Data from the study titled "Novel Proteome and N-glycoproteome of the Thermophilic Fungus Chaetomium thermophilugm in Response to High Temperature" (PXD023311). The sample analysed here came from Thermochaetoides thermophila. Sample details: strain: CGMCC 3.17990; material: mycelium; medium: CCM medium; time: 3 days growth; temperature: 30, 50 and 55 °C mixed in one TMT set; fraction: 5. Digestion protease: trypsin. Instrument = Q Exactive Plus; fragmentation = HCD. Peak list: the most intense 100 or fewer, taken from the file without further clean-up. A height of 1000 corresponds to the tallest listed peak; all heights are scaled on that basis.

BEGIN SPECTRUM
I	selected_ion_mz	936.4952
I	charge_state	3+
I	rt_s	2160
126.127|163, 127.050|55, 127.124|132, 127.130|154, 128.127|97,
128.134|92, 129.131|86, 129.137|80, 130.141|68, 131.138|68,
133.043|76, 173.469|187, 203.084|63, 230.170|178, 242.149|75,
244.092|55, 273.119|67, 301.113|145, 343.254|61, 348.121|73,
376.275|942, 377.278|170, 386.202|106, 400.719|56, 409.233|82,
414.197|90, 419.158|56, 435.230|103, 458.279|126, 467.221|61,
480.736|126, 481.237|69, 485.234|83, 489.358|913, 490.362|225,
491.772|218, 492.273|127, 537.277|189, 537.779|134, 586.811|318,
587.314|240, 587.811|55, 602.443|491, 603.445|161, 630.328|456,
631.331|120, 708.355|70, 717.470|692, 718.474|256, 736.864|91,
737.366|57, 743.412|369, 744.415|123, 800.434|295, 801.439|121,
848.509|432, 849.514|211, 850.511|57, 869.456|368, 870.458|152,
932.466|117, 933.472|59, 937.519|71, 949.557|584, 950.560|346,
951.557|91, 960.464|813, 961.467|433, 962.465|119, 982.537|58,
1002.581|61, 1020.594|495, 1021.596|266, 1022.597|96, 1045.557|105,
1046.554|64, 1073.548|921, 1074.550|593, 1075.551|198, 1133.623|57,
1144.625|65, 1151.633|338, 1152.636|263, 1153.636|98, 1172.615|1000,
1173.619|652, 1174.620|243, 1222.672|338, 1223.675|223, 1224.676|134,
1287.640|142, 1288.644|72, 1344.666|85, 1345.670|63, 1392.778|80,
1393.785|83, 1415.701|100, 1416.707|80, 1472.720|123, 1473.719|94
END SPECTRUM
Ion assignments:
reporter: 126.127
reporter: 127.124
reporter: 127.130
reporter: 128.127
reporter: 128.134
reporter: 129.131
reporter: 129.137
reporter: 130.141
reporter: 131.138
imm(C(cam)): 133.043
int(AM): 203.084
tag ion: 230.170
int(AGL): 242.149
int(N(deam)GA): 244.092
int(N(deam)GAG): 301.113
b1: 343.254
int(TMD): 348.121
y1: 376.275
y1 M+1: 377.278
int(ATMD): 419.158
b2: 458.279
y2: 489.358
y2 M+1: 490.362
y3: 602.443
y3 M+1: 603.445
b4: 630.328
b4 M+1: 631.331
y4: 717.470
y4 M+1: 718.474
b5: 743.412
b5 M+1: 744.415
b6: 800.434
b6 M+1: 801.439
y5: 848.509
y5 M+1: 849.514
y5 M+2: 850.511
a7: 932.466
a7 M+1: 933.472
y6: 949.557
y6 M+1: 950.560
y6 M+2: 951.557
b7: 960.464
b7 M+1: 961.467
b7 M+2: 962.465
y7-H2O: 1002.581
y7: 1020.594
y7 M+1: 1021.596
y7 M+2: 1022.597
a8: 1045.557
a8 M+1: 1046.554
b8: 1073.548
b8 M+1: 1074.550
b8 M+2: 1075.551
y8-H2O: 1133.623
a9: 1144.625
y8: 1151.633
y8 M+1: 1152.636
y8 M+2: 1153.636
b9: 1172.615
b9 M+1: 1173.619
b9 M+2: 1174.620
y9: 1222.672
y9 M+1: 1223.675
y9 M+2: 1224.676
b10: 1287.640
b10 M+1: 1288.644
b11: 1344.666
b11 M+1: 1345.670
y11: 1392.778
y11 M+1: 1393.785
b12: 1415.701
b12 M+1: 1416.707
b13: 1472.720
b13 M+1: 1473.719
Best hit: (tmt)-LDGDIGC(cam)LVN(deam)GAGLAMATMDIIK(tmt)
Confidence: near certain
Modified residues: a TMT 6/10/11-plex tag on the N-terminus, carbamidomethylation on C7, deamidation on N10 and a TMT 6/10/11-plex tag on K23
Monoisotopic mass: 2806.4685 Da
Explained intensity: 84%
Taxon: Chaetomium thermophilum
Order taken from the database: G3-D4